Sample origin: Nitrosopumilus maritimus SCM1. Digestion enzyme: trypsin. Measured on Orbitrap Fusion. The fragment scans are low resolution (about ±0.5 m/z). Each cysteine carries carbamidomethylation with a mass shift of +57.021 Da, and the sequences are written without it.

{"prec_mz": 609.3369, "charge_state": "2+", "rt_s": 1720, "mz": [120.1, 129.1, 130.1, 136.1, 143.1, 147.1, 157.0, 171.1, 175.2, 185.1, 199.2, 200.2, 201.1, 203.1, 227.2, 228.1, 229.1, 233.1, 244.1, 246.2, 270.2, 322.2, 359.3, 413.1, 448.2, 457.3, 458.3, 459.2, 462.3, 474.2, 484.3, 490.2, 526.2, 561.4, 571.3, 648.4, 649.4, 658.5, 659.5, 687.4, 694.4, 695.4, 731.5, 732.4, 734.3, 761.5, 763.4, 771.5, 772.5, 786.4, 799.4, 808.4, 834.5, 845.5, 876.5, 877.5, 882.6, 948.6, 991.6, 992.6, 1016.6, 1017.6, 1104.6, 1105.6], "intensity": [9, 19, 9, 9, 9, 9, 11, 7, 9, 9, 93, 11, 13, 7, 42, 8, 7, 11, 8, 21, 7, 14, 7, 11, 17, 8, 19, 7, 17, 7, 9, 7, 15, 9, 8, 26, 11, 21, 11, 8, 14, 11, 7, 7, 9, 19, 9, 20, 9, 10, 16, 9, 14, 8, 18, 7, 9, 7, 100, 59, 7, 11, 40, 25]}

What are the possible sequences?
{"ILDDLSISDVK": "99%"}

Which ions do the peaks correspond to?
129.1 y_1-H2O; 147.1 y_1; 199.2 a_2; 227.2 b_2; 246.2 y_2; 448.2 y_4; 457.3 b_4; 561.4 y_5; 648.4 y_6; 649.4 y_6 13C; 761.5 y_7; 876.5 y_8; 877.5 y_8 13C; 991.6 y_9; 992.6 y_9 13C; 1104.6 y_10; 1105.6 y_10 13C